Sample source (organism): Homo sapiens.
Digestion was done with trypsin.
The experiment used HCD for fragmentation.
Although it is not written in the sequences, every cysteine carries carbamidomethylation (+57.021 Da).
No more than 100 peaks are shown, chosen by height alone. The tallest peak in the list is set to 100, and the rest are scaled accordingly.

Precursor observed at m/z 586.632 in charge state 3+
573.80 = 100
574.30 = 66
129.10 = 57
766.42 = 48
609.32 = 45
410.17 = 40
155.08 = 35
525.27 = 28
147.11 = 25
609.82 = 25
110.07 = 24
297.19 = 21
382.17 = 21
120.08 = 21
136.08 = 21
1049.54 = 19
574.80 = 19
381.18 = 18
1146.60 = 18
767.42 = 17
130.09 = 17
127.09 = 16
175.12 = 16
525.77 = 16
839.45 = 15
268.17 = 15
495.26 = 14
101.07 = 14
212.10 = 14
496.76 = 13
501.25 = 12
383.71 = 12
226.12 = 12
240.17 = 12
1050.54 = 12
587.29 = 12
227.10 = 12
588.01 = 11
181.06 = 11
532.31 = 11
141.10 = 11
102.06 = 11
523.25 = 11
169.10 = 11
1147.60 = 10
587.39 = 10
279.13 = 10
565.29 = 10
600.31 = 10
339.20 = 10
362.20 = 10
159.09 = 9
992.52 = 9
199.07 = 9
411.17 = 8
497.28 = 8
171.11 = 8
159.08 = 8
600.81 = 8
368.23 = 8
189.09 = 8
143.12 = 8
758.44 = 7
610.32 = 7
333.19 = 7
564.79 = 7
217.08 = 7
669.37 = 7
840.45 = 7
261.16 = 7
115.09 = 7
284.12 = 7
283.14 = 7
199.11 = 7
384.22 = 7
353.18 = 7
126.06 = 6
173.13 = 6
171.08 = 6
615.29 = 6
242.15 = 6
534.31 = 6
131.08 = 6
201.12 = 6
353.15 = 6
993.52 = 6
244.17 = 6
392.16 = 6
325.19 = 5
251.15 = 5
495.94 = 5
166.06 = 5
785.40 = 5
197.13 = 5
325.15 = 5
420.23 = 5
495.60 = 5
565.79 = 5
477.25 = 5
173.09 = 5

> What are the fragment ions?
y(1) +K = 147.11 | y(2) +N = 261.16 | y(2)^2+ = 131.08 | y(3) +T = 362.20 | y(5) +GL = 532.31 | y(6) +H = 669.37 | y(7) +P = 766.42 | y(7)^2+ = 383.71 | y(9) +PE = 992.52 | y(9)^2+ = 496.76 | y(10) +G = 1049.54 | y(10)^2+ = 525.27 | y(11) +P = 1146.60 | y(11)^2+ = 573.80 | y(12)^2+ +A = 609.32 | y(15)^3+ +PGI = 495.60 | b(2) +ES = 217.08 | y(1)-18 = 129.10 | y(1)-17 = 130.09 | y(3)-17^2+ = 173.09 | y(11)-18^2+ = 564.79 | y(11)-17^2+ = 565.29 | y(12)-18^2+ = 600.31 | b(2)-18 = 199.07 | b(4)-18 = 353.15 | b(5)-18 = 410.17 | b(6)-18 = 523.25 | a(1) = 102.06 | a(2) = 189.09 | int GP-28 = 127.09 | int AP-28 = 141.10 | int GI-28 = 143.12 | int GP = 155.08 | int AP = 169.10 | int GI = 171.11 | int PE-28 = 199.11 | int GPG = 212.10 | int APG = 226.12 | int PE = 227.10 | int GIA = 242.15 | int PGI = 268.17 | int GPE = 284.12 | int GPGI = 325.19 | int PGIA = 339.20 | int PGPE = 381.18 | int PGPEPH = 615.29 | Imm-H = 110.07 | y(7)^2+ isotope = 384.22 | b(5)-18 isotope = 411.17 | y(15)^3+ isotope = 495.94 | y(10)^2+ isotope = 525.77 | y(11)-17^2+ isotope = 565.79 | y(11)^2+ isotope = 574.30 | y(11)^2+ 2nd isotope = 574.80 | y(12)-18^2+ isotope = 600.81 | y(12)^2+ isotope = 609.82 | y(12)^2+ 2nd isotope = 610.32 | y(7) isotope = 767.42 | y(9) isotope = 993.52 | y(10) isotope = 1050.54 | y(11) isotope = 1147.60

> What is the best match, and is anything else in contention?
ESGPGIAPGPEPHGLTNK [very strong]